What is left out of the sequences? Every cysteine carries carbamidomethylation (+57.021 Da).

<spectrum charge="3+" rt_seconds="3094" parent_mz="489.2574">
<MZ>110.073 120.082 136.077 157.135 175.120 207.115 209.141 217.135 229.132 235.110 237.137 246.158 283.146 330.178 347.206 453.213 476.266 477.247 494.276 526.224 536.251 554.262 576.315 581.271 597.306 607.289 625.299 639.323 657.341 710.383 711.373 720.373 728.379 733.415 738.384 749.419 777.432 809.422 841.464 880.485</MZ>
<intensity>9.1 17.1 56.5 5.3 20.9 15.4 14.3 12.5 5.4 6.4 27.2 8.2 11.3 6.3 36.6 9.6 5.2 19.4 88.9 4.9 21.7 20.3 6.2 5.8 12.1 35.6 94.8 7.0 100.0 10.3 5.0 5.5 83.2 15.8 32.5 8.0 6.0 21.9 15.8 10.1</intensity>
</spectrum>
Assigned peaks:
y_1: 175.120
y_2: 246.158
y_3: 347.206
y_4: 494.276
y_5: 657.341
y_6: 728.379
y_7: 841.464
b_2: 237.137
b_4: 453.213
b_5: 554.262
b_6: 625.299
b_7: 738.384
b_8: 809.422
y_2-NH3: 229.132
y_3-NH3: 330.178
y_4-H2O: 476.266
y_4-NH3: 477.247
b_5-H2O: 536.251
b_6-H2O: 607.289
b_7-H2O: 720.373
a_2: 209.141
a_6: 597.306
int AY-CO: 207.115
int AY: 235.110
immonium H: 110.073
immonium F: 120.082
immonium Y: 136.077
Ranked matches:
- HVTDTALAYFTAR	99%
Modifications: none; Bond coverage: 10 of 12; Protein: F-box/LRR-repeat protein 16 (FBXL16, Q8N461); Species: Homo sapiens; Observed mass: 1464.750 Da; Order taken from the database: H1-V2, T3-D4

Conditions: Sample origin: Homo sapiens. The method of fragmentation was HCD.